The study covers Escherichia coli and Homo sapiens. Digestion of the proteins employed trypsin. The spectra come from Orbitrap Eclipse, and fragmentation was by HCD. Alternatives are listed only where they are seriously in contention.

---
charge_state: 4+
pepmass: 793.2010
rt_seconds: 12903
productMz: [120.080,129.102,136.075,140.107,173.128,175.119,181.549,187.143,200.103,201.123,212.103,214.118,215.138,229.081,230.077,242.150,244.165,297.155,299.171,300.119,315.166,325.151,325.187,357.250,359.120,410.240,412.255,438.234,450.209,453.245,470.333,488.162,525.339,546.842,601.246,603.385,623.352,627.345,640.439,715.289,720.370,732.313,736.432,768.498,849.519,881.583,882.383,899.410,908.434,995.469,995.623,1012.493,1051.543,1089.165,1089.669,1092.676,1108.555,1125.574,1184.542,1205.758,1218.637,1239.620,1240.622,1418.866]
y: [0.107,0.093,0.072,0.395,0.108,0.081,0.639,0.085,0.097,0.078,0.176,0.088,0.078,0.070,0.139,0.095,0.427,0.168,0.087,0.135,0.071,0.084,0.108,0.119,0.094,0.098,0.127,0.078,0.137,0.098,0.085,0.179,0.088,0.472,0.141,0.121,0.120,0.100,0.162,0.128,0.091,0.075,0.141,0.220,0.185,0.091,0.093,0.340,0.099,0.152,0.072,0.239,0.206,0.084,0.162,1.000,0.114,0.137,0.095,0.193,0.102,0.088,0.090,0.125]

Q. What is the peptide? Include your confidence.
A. NDEELNK[Propionyl]LLGGVTIAQGGVLPNIQAVLLPK - probable

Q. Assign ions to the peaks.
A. y2+ at 244.165 | y3+ at 357.250 | y4+ at 470.333 | y6+ at 640.439 | y7+ at 768.498 | y8+ at 881.583 | y9+ at 995.623 | y10+ at 1092.676 | y10++ at 546.842 | y11+ at 1205.758 | y11++ at 603.385 | y14+ at 1418.866 | b2+ at 230.077 | b3+ at 359.120 | b4+ at 488.162 | b5+ at 601.246 | b6+ at 715.289 | b7+ at 899.410 | b7++ at 450.209 | b8+ at 1012.493 | b9+ at 1125.574 | b11+ at 1239.620 | b13++ at 720.370 | y1-H2O+ at 129.102 | b7-NH3+ at 882.383 | b8-NH3+ at 995.469 | b9-NH3+ at 1108.555 | int. VT-CO at 173.128 | int. TI-CO at 187.143 | int. AQ at 200.103 | int. VT at 201.123 | int. PN at 212.103 | int. GGV at 214.118 | int. TI at 215.138 | int. IQ at 242.150 | int. NK[Propionyl] at 299.171 | int. GGVT at 315.166 | int. LPN at 325.187 | int. LNK[Propionyl] at 412.255 | int. PNIQ at 453.245 | int. LNK[Propionyl]L at 525.339 | int. PNIQAV at 623.352 | b11+ isotope at 1240.622

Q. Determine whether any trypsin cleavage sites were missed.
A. None present.